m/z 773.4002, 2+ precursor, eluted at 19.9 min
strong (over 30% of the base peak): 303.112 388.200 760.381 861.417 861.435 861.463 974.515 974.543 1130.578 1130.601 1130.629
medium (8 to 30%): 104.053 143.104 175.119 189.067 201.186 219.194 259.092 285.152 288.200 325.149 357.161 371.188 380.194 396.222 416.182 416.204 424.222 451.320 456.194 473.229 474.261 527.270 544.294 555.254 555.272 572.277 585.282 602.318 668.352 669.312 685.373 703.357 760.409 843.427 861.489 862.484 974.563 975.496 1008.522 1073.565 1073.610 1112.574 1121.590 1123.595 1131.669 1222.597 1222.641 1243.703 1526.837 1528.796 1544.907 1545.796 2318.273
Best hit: MGNIGVLTGTQGEIR [99%]
Modifications: none
Chemical formula: C64H112N20O22S
Calculated mass: 1544.7981 Da
Mass error: -7.9 ppm
Matched intensity: 50%
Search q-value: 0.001
Protein: peroxidase (Ahy_A04g020868, A0A445DIV1)
Protein's organism: Arachis hypogaea
Measured neutral mass: 1544.786 Da
Identified fragments:
  175.119 y1
  288.200 y2
  474.261 y4
  602.318 y5
  703.357 y6
  760.381 y7
  861.435 y8
  974.515 y9
  1073.610 y10
  1130.629 y11
  1243.703 y12
  189.067 b2
  303.112 b3
  416.204 b4
  572.277 b6
  685.373 b7
  843.427 b9
  585.282 y5-NH3
  1112.574 y11-H2O
  456.194 b5-NH3
  555.254 b6-NH3
  668.352 b7-NH3
  388.200 a4
  1545.796 parent
  285.152 int. GNI
  104.053 imm. M

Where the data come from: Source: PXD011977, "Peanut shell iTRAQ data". Sample origin: Arachis hypogaea. Recorded for this sample: run type: fraction series; material: shell; extract: high-pH reversed-phase peptide fraction; itraq channels: mixed treatment conditions. Protein digestion was performed with trypsin. Acquisition was done on TripleTOF 5600.